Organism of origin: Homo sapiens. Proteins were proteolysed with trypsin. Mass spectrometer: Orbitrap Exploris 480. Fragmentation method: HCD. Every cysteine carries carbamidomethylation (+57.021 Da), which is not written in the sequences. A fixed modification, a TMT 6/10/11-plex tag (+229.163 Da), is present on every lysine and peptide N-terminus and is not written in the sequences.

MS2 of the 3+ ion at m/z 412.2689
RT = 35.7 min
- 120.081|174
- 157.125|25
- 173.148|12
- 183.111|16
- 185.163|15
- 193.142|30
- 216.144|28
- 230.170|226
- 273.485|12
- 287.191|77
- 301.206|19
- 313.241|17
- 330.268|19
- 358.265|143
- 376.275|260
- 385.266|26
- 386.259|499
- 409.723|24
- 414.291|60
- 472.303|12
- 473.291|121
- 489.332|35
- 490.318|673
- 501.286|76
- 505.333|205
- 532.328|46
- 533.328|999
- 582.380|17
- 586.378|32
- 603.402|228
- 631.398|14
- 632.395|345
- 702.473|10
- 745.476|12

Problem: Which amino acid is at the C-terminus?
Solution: Lysine, written K.

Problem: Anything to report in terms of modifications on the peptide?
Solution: No modifications to list.

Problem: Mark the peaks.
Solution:
- y1 +K, 376.28
- y2 +N, 490.32
- y3 +L, 603.40
- y4 +V, 702.47
- b1 +G, 287.19
- b2 +V, 386.26
- b3 +F, 533.33
- b4 +V, 632.40
- b5 +L, 745.48
- y2-NH3, 473.29
- y3-NH3, 586.38
- a2, 358.27
- a3, 505.33
- imm. F, 120.08
- tag ion, 230.17

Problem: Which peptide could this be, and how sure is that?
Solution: GVFVLNK
Estimated confidence: 99%

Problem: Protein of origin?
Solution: Complement C3 (C3, P01024), residues 601 to 607; it is shared, with other genes numbering 1.

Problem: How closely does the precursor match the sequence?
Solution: The computed m/z is 412.2690; the error is therefore -0.2 ppm.

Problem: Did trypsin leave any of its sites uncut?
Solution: There are none.